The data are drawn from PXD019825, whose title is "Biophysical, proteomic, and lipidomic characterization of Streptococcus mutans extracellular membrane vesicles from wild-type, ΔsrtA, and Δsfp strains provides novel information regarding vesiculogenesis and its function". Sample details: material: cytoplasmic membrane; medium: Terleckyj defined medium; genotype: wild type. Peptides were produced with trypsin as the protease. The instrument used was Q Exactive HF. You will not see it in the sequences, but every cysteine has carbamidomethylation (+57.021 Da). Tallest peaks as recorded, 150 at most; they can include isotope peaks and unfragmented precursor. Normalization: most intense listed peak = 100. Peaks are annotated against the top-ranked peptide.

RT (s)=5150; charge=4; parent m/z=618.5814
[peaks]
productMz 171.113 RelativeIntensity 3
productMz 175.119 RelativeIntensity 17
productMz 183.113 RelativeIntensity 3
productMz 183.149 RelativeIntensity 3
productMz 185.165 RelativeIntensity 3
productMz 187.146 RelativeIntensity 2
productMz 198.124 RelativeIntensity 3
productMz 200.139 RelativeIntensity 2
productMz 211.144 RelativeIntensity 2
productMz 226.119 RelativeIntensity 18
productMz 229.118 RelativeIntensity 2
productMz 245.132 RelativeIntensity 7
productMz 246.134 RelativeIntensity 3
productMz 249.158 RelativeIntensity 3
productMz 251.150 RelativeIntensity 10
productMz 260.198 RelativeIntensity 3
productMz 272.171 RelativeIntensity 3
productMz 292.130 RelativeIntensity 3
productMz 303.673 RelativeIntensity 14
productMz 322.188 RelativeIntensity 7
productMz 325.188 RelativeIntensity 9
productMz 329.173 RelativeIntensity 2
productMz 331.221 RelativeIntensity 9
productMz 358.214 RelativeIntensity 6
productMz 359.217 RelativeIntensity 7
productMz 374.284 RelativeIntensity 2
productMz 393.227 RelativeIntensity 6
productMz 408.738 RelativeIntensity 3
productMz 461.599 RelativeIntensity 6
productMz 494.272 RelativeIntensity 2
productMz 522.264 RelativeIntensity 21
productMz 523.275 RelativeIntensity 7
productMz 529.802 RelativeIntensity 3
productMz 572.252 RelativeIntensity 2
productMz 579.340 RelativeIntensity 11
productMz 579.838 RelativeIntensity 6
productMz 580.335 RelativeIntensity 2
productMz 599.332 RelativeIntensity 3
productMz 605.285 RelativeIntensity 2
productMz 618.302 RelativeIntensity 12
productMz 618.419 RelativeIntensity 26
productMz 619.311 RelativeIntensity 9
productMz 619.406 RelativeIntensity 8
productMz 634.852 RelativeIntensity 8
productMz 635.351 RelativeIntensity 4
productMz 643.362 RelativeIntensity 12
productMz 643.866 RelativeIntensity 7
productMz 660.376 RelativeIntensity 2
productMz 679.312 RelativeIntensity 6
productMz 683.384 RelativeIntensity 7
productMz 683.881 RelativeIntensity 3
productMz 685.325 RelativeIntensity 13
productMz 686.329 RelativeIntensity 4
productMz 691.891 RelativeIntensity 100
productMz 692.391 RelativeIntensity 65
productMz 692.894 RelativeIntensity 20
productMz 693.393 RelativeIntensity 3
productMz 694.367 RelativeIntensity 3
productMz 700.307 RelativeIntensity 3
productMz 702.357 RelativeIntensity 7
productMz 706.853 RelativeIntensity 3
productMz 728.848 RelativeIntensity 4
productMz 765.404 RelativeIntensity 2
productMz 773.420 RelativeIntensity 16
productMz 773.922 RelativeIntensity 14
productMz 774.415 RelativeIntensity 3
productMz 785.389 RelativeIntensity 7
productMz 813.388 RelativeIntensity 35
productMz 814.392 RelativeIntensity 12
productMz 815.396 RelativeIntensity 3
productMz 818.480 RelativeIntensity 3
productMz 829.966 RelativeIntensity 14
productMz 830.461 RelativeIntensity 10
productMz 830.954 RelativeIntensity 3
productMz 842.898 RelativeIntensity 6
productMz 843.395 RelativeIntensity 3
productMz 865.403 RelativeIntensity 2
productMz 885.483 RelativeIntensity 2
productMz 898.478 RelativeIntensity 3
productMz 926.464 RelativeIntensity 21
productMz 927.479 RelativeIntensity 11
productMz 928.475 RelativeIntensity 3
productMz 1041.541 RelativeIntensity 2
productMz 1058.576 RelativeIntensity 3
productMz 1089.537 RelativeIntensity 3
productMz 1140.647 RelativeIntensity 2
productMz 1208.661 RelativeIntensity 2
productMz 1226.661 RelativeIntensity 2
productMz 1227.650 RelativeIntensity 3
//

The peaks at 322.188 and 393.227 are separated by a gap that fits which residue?
They sit 71.039 apart, and that matches alanine (A) (residue mass 71.037).

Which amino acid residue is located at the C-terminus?
R, that is, arginine.

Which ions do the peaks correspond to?
175.119: y1+
331.221: y2+
408.738: y7++
1058.576: y9+
529.802: y9++
579.340: y10++
643.362: y11++
691.891: y12++
461.599: y12+++
773.420: y13++
829.966: y14++
251.150: b2+
322.188: b3+
393.227: b4+
522.264: b5+
685.325: b6+
813.388: b7+
926.464: b8+
1089.537: b9+
599.332: y5-NH3+
1140.647: y10-NH3+
634.852: y11-NH3++
683.384: y12-NH3++
885.483: y15-NH3++
494.272: a5+
785.389: a7+
898.478: a8+
171.113: internal LG
198.124: internal PQ-CO
226.119: internal PQ
229.118: internal VE
292.130: internal YQ
325.188: internal PQV
579.838: y10++ isotope
580.335: y10++ 2nd isotope
635.351: y11-NH3++ isotope
643.866: y11++ isotope
683.881: y12-NH3++ isotope
686.329: b6+ isotope
692.391: y12++ isotope
692.894: y12++ 2nd isotope
693.393: y12++ 3rd isotope
773.922: y13++ isotope
814.392: b7+ isotope
815.396: b7+ 2nd isotope
830.461: y14++ isotope

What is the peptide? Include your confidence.
IHAAEYQLYPQVLESLGVERR 99%

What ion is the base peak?
At m/z 691.891: y12++, corresponding to the last 12 residues (PQVLESLGVERR), charge 2+.

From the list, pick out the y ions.
y1, y2, y7, y9, y10, y11, y12, y13 and y14.

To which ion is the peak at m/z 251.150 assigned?
The peak at m/z 251.150 is assigned to b2+, which represents the first 2 residues (IH), charge 1+.